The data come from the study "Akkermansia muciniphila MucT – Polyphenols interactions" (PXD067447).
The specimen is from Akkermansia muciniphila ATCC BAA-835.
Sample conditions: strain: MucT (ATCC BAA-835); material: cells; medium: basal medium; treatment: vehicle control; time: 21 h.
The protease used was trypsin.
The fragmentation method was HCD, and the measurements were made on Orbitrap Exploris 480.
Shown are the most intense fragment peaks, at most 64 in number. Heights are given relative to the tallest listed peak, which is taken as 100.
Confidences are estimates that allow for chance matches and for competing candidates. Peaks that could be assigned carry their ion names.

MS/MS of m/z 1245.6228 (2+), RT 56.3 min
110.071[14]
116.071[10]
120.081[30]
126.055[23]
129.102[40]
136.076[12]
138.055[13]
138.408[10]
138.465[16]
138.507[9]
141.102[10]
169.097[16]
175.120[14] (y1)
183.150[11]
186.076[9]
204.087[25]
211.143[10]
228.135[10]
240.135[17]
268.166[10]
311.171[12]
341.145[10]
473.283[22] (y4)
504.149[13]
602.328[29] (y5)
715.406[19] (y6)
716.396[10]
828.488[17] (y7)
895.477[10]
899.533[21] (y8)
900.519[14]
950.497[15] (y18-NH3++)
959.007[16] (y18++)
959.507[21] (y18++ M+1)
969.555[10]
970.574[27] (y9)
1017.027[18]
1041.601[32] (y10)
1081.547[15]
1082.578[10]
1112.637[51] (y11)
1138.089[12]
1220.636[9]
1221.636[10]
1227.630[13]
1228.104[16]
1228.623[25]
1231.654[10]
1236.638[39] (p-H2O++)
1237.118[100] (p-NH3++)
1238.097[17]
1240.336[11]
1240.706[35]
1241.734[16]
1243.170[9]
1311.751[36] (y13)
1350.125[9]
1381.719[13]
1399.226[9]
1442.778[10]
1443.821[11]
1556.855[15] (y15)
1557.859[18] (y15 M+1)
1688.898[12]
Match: ESLEDQTMNMAKAAAALIEANIR, probability 0.99
Formula: C103H176N30O37S2
Theoretical neutral mass: 2489.2254 Da
Error: +2.3 ppm
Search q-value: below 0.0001
Source protein: L-fucose isomerase (fucI, B2UN39)
Organism: Akkermansia muciniphila
Neutral mass: 2489.231 Da
Order taken from the database: E1-D5, Q6-M8, N9-M10, A11-K12, A20-I22